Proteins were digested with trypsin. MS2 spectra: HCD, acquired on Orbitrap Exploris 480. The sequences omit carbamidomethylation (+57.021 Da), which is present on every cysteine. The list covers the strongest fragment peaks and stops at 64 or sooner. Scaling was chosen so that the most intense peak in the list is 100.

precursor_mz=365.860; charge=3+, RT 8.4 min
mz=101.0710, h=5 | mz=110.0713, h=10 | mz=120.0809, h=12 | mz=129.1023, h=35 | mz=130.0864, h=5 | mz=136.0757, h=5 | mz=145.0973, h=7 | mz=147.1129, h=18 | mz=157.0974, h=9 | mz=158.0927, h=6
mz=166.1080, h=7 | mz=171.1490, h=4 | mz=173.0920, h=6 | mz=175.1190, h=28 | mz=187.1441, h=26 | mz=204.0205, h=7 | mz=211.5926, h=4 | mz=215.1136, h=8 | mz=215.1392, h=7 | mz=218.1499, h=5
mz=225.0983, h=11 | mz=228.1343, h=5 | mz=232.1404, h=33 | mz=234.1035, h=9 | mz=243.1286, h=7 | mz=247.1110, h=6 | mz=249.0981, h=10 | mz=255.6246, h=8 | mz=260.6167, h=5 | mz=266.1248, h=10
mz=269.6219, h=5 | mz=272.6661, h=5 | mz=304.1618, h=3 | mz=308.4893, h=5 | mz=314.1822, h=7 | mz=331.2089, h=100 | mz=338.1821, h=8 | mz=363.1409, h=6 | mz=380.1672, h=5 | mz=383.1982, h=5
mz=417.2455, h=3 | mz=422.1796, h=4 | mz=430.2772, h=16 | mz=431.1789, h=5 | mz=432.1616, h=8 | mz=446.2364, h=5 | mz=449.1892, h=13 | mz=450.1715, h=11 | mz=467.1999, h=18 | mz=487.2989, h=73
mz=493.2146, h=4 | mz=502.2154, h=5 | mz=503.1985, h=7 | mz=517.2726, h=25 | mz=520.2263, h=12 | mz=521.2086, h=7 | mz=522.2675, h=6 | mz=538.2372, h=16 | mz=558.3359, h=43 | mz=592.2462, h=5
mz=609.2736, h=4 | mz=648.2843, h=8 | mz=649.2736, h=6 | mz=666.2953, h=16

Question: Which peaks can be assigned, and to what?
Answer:
y1	175.12
y2	232.14
y3	331.21
y3(2+)	166.11
y4	430.28
y5	487.30
y6	558.34
b2	266.12
b3	380.17
b4	467.20
b4(2+)	234.10
b5	538.24
b5(2+)	269.62
b6	609.27
b7	666.30
y1-NH3	158.09
y2-NH3	215.11
y3-NH3	314.18
b2-NH3	249.10
b3-NH3	363.14
b4-H2O	449.19
b4-NH3	450.17
b4-H2O(2+)	225.10
b5-H2O	520.23
b5-NH3	521.21
b5-H2O(2+)	260.62
b6-NH3	592.25
b7-H2O	648.28
b7-NH3	649.27
a1	101.07
int(GV-CO)	129.10
int(GV)	157.10
int(AGV)	228.13
imm H	110.07

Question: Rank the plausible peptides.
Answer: QHNSAAGVVGR (confident, 99%)

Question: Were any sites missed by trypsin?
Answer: Missed cleavages: none.

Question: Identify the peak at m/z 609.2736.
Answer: The identity of the m/z 609.2736 peak is b6: the first 6 residues (QHNSAA), charge 1+.

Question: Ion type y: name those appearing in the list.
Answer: y1, y2, y3, y4, y5 and y6.